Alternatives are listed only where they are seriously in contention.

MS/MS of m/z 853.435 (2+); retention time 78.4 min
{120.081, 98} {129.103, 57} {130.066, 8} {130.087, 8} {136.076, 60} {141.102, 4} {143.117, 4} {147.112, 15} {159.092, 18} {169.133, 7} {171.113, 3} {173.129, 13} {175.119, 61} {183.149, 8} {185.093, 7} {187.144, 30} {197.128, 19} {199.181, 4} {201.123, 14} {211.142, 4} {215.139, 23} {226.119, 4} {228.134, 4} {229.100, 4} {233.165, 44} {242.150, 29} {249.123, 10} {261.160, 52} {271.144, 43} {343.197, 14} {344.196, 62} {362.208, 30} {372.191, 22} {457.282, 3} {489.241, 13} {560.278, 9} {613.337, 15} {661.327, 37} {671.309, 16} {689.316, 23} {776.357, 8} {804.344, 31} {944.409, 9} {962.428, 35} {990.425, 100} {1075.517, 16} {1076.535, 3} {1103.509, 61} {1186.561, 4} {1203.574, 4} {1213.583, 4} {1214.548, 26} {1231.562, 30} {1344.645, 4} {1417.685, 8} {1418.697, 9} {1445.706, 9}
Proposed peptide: IFTLQIWDT[+27.9949]AGQER 45% / LFTLQIWDT[+27.9949]AGQER 40%
Leucine and isoleucine cannot be told apart here.
Peaks accounted for (first sequence): 175.119 = y1, 489.241 = y4, 560.278 = y5, 689.316 = y6, 804.344 = y7, 990.425 = y8, 1103.509 = y9, 1231.562 = y10, 1344.645 = y11, 1445.706 = y12, 261.160 = b2, 362.208 = b3, 671.309 = y6-H2O, 1213.583 = y10-H2O, 1214.548 = y10-NH3, 344.196 = b3-H2O, 457.282 = b4-H2O, 233.165 = a2, 187.144 = int. TL-CO, 197.128 = int. TL-H2O, 215.139 = int. TL, 242.150 = int. LQ, 249.123 = int. FT, 343.197 = int. TLQ, 120.081 = immonium F, 159.092 = immonium W

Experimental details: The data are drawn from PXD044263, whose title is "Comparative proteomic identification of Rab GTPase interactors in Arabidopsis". Taxonomy: Arabidopsis thaliana. The study sought candidate interactors of post-Golgi Rab GTPases in Arabidopsis roots. GFP-tagged RAB-A5c, RAB-A2a and RAB-G3f were pulled down with anti-GFP beads from crosslinked microsomes, with untagged wild-type Col-0 plants as control, about three replicates per line. Interactor lists were ranked by comparing the proteomes. Recorded for this sample: strain: Col-0; material: roots; treatment: naphthyl acetic acid; dose: 5 µM; time: 3 days after treatment (17 days growth); medium: 0.3x Murashige and Skoog, 1% sucrose, liquid; extract: anti-GFP co-immunoprecipitation of crosslinked microsomes. enzyme=trypsin. What were the spectra measured on? Q Exactive.